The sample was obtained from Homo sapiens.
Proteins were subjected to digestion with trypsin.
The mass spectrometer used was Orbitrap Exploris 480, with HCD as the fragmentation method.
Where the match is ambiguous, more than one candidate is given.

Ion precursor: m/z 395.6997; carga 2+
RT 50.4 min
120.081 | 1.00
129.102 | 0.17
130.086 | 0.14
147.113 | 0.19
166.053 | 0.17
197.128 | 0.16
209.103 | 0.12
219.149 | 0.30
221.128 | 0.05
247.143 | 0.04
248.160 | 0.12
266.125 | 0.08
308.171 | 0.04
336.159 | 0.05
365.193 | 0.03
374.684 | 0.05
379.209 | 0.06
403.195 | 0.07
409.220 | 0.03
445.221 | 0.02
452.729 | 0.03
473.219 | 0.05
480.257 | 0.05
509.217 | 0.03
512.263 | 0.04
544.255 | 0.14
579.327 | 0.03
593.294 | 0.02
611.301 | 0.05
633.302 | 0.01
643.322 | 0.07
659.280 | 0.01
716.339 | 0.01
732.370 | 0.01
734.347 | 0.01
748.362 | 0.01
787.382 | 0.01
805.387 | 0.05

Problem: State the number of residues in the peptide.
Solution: Residues: 7.

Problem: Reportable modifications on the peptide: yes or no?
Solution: Yes, record oxidation on M7.

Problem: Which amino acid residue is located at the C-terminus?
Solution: M (methionine).

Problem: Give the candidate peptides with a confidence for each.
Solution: FVAHGLM[Oxidation]
Estimated probability: 99%
Close rivals: nothing close

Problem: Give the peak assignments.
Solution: [(120.081, "Imm-F"), (219.149, "a2"), (166.053, "y1"), (544.255, "y5"), (209.103, "int. AH"), (266.125, "int. AHG"), (643.322, "y6"), (379.209, "int. AHGL"), (473.219, "y4"), (480.257, "y5-64"), (336.159, "y3"), (308.171, "int. VAH"), (512.263, "b5"), (247.143, "b2"), (579.327, "y6-64"), (365.193, "int. VAHG"), (409.220, "y4-64")]

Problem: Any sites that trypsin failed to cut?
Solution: It has none.